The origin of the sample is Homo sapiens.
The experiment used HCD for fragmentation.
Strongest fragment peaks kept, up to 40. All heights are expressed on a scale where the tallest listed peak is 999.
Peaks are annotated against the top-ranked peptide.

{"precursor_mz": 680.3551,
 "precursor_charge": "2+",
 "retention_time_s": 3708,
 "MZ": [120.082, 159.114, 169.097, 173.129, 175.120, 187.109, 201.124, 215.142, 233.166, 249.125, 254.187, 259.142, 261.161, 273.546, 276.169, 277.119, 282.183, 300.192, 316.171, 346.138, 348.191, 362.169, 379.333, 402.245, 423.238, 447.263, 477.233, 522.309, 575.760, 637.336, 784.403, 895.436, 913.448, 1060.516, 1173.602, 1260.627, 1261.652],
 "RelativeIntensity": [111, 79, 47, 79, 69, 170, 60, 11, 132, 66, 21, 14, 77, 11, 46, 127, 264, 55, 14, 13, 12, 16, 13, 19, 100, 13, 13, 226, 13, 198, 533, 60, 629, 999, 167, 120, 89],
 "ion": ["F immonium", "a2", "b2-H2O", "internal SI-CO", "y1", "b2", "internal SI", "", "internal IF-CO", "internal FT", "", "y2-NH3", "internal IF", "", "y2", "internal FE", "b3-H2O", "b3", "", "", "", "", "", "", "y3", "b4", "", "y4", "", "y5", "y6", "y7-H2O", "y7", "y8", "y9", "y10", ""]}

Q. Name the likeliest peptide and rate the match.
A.
* VSIFEFDVFTR: secure

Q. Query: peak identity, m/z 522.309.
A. At m/z 522.309: y4, corresponding to the last 4 residues (VFTR), charge 1+.

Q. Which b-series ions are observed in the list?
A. b2, b3 and b4.

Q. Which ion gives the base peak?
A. Peak at m/z 1060.516, assigned y8: the last 8 residues (FEFDVFTR), charge 1+.